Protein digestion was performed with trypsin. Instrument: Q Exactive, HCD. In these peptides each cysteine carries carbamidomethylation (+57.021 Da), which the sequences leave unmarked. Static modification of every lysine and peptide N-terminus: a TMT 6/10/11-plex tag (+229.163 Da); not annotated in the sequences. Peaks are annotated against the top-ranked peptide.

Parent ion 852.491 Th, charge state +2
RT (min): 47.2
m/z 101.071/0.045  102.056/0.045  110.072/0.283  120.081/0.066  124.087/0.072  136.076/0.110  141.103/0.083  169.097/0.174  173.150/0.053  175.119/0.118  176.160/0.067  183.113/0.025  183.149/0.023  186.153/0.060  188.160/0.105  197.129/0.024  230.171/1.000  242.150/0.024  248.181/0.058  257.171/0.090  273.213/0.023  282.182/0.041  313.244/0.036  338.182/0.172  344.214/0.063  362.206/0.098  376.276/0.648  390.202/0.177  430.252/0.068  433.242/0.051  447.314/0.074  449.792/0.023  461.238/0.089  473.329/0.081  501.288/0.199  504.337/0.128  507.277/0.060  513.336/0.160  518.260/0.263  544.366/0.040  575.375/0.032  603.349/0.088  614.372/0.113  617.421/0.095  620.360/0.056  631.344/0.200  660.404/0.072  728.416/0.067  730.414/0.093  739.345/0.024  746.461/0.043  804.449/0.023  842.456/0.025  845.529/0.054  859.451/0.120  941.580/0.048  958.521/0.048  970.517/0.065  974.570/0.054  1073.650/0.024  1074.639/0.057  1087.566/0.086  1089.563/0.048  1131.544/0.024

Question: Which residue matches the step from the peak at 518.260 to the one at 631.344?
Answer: Subtraction gives 113.084, which matches the residue mass of leucine or isoleucine (L/I) (113.084).

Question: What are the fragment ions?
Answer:
mz,ion
376.28,y1
504.34,y2
617.42,y3
746.46,y4
845.53,y5
974.57,y6
1073.65,y7
390.20,b1
461.24,b2
518.26,b3
631.34,b4
730.41,b5
859.45,b6
958.52,b7
1087.57,b8
362.21,a1
433.24,a2
603.35,a4
242.15,internal-AGI
101.07,imm. Q
102.06,imm. E
230.17,tag ion

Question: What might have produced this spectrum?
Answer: CAGIVEVEIQK (near certain, 99%)

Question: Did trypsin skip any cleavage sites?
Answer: Zero.